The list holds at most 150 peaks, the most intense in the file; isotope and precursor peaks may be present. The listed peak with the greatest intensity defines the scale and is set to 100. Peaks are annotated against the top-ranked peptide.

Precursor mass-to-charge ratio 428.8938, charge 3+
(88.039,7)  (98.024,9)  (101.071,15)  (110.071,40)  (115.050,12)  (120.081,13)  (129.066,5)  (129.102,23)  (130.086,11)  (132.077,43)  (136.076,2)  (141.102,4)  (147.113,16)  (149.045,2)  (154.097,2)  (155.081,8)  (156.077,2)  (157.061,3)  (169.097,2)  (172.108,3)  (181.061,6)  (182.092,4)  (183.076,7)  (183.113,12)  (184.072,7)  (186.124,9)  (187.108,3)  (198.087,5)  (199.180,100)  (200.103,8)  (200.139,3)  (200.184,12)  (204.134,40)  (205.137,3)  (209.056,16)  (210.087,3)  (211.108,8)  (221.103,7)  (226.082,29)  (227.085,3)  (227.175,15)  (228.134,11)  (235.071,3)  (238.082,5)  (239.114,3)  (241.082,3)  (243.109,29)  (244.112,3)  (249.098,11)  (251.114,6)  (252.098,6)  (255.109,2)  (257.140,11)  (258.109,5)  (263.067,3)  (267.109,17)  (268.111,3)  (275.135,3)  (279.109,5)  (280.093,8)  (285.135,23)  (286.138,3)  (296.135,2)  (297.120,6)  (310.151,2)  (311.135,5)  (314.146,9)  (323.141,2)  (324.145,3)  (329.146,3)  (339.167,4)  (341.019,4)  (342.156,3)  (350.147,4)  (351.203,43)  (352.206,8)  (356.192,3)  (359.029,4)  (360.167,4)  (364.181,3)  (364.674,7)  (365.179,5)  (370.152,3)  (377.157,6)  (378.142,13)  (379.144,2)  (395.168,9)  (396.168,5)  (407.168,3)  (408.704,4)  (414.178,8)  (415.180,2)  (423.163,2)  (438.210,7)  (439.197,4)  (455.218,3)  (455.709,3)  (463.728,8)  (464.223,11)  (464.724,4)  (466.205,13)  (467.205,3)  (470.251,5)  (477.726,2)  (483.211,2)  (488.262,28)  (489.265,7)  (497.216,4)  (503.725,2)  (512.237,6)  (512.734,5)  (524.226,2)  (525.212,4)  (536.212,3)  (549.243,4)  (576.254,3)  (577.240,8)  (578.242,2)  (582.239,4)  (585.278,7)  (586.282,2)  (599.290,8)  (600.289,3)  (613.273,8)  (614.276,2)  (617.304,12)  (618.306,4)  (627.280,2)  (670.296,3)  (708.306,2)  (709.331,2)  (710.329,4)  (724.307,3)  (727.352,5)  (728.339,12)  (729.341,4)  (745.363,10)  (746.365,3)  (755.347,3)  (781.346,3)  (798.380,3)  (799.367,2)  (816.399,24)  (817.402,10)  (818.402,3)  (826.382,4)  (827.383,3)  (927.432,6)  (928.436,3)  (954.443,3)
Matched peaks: 147.113 y1+, 204.134 y2+, 351.203 y3+, 488.262 y4+, 617.304 y5+, 745.363 y6+, 816.399 y7+, 408.704 y7++, 227.175 b2+, 129.102 y1-H2O+, 130.086 y1-NH3+, 186.124 y2-H2O+, 187.108 y2-NH3+, 470.251 y4-H2O+, 599.290 y5-H2O+, 727.352 y6-H2O+, 728.339 y6-NH3+, 364.181 y6-H2O++, 364.674 y6-NH3++, 799.367 y7-NH3+, 927.432 y8-NH3+, 463.728 y8-H2O++, 464.223 y8-NH3++, 199.180 a2+, 172.108 int. QA-CO, 200.103 int. QA, 200.139 int. LN-CO, 228.134 int. LN, 239.114 int. EH-CO, 243.109 int. NQ, 249.098 int. EH-H2O, 257.140 int. HF-CO, 258.109 int. QE, 267.109 int. EH, 285.135 int. HF, 311.135 int. AQE-H2O, 314.146 int. NQA, 329.146 int. AQE, 342.156 int. HFG, 356.192 int. LNQ, 377.157 int. QEH-H2O, 395.168 int. QEH, 396.168 int. EHF-H2O, 414.178 int. EHF, 466.205 int. AQEH, 101.071 imm(Q), 110.071 imm(H), 120.081 imm(F), 200.184 a2+ iso1, 205.137 y2+ iso1, 244.112 int. NQ iso1, 268.111 int. EH iso1, 286.138 int. HF iso1, 352.206 y3+ iso1, 365.179 y6-NH3++ iso1, 415.180 int. EHF iso1, 464.724 y8-NH3++ iso1, 467.205 int. AQEH iso1, 489.265 y4+ iso1, 600.289 y5-H2O+ iso1, 618.306 y5+ iso1, 729.341 y6-NH3+ iso1, 746.365 y6+ iso1, 817.402 y7+ iso1, 818.402 y7+ iso2, 928.436 y8-NH3+ iso1
ID: LLNQAQEHFGK, probability 0.99
Modifications: none
Calculated monoisotopic mass: 1283.6622 Da
Precursor error: -2.1 ppm
Cleavages seen: 8 of 10
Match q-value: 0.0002
Protein's organism: Homo sapiens
Observed mass: 1283.660 Da
Cleavage: one end was not made by the enzyme

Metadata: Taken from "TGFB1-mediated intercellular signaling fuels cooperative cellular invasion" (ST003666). Species sampled: Homo sapiens. Sample details: material: conditioned medium; strain: follower subpopulation. The proteins were cleaved with trypsin. Instrument and fragmentation method: Thermo Orbitrap Fusion Lumos Tribrid, HCD.